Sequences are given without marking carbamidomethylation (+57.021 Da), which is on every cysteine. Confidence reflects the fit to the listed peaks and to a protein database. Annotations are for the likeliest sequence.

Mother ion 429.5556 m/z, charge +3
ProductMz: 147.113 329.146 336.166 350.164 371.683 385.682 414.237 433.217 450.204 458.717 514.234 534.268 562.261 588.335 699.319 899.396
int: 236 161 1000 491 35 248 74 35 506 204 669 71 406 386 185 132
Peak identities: 147.113 y1, 588.335 y5, 433.217 b3, 562.261 b4, 699.319 b5, 350.164 b5++, 385.682 b6++, 899.396 b7, 450.204 b7++, 514.234 b8++, 534.268 a4, 329.146 AEQ internal
Top candidate: FREEHAEQIK [0.99]
Modified residues: none
Molecular formula: C56H87N17O18
Precursor mass error: +2.7 ppm
Cleavages seen: 7 of 9
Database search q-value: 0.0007
Stretches of unproven order: F1-E3

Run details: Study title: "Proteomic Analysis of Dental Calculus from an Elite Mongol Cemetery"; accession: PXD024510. Sample details: organism: Homo sapiens; material: dental calculus (archaeological); extract: SP3 protein extraction, trypsin digest. Peptides were generated by digestion with trypsin. Mass spectrometer: Q Exactive.